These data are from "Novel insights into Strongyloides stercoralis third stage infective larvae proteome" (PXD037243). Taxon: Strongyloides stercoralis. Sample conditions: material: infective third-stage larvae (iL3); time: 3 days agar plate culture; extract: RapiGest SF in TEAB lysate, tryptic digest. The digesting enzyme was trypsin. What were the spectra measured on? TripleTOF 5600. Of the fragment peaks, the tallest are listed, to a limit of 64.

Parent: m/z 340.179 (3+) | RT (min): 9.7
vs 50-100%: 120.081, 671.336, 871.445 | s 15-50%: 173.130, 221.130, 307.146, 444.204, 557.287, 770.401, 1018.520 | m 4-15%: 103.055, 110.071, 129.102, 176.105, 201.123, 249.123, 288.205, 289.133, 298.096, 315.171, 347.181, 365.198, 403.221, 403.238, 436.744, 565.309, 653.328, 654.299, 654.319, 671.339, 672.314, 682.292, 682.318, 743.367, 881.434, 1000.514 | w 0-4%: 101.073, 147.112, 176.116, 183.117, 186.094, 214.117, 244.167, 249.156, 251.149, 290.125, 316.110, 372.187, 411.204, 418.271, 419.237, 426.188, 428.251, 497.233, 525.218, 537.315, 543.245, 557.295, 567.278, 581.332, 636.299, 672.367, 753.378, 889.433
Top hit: FTVNLHC[Carbamidomethyl]K (very strong, 99%)
Modifications: carbamidomethylation on C7 | Measured neutral mass: 1017.515 Da | Stretches of unproven order: none
Ions assigned: 147.112: y1, 307.146: y2, 444.204: y3, 557.287: y4, 671.336: y5, 770.401: y6, 871.445: y7, 249.123: b2, 129.102: y1-H2O, 289.133: y2-H2O, 654.299: y5-NH3, 753.378: y6-NH3, 221.130: a2, 1018.520: parent, 173.130: int(TV-CO), 201.123: int(TV), 214.117: int(VN), 251.149: int(LH), 298.096: int(HC[Carbamidomethyl]), 428.251: int(TVNL), 110.071: Imm-H, 120.081: Imm-F